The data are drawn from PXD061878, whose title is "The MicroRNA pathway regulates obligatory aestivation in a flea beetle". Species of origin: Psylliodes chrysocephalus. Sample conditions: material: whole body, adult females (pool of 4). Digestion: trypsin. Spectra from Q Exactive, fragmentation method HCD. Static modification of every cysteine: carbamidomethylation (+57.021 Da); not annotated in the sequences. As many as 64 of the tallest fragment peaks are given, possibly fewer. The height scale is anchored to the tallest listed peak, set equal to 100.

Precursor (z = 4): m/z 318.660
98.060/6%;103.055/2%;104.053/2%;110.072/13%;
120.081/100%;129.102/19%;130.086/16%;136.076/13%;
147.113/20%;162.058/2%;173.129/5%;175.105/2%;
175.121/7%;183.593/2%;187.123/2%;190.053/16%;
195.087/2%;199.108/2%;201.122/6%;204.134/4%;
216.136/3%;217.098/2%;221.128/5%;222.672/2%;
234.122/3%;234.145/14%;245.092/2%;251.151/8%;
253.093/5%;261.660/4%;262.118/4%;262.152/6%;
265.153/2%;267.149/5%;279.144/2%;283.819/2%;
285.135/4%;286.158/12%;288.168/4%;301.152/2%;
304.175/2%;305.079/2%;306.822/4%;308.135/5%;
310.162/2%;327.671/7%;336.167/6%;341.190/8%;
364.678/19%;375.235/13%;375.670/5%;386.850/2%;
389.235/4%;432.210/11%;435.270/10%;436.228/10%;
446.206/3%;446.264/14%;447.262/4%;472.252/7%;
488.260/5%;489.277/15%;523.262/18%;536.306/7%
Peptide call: IHDPAHGYFSK
Confidence in the match: confident
Mods: none
Elemental formula: C59H82N16O16
Theoretical neutral mass: 1270.6095 Da
Cleavages seen: 8 of 10
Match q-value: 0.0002
Species: Psylliodes chrysocephalus
Observed mass: 1270.611 Da
Peak identities:
mz,ion
147.113,y1+
234.145,y2+
301.152,y5++
386.850,y10+++
251.151,b2+
183.593,b3++
336.167,b6++
364.678,b7++
446.206,b8++
129.102,y1-H2O+
130.086,y1-NH3+
216.136,y2-H2O+
195.087,HG internal
253.093,HD internal
110.072,imm H
120.081,imm F
136.076,imm Y